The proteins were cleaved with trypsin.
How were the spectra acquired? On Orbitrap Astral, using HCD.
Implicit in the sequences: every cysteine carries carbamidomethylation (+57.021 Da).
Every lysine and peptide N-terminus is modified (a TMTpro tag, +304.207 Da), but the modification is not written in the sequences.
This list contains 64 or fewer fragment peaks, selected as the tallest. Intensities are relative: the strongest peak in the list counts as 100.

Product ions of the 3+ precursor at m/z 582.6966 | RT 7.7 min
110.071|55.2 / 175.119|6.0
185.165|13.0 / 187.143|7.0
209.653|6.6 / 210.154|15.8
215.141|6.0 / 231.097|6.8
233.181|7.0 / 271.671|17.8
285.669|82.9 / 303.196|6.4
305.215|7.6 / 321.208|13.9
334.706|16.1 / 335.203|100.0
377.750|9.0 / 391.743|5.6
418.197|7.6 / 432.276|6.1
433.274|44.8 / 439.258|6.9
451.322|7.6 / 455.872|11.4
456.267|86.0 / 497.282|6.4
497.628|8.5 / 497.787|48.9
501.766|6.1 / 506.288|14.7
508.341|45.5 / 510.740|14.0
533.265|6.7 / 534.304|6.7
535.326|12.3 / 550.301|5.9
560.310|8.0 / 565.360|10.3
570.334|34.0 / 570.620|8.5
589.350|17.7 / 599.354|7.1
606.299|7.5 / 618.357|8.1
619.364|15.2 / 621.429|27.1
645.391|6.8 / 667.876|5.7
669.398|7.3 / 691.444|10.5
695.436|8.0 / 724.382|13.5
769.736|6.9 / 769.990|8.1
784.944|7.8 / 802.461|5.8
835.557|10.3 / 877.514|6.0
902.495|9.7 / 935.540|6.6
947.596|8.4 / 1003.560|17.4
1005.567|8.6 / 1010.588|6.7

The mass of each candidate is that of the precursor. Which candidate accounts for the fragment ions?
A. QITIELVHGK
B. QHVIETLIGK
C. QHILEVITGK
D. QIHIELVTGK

B (QHVIETLIGK). Compare the matched b and y ions: 4 for A, 11 for B, 5 for C and 3 for D.

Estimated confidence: 99%
Peak annotations: 110.07 is imm. H; 231.10 is ET internal; 285.67 is b2(2+); 305.22 is tag ion; 335.20 is b3(2+); 391.74 is b4(2+); 433.27 is b1; 451.32 is y1; 456.27 is b5(2+); 497.79 is b6-H2O(2+); 508.34 is y2; 570.33 is b2; 621.43 is y3; 669.40 is b3; 835.56 is y5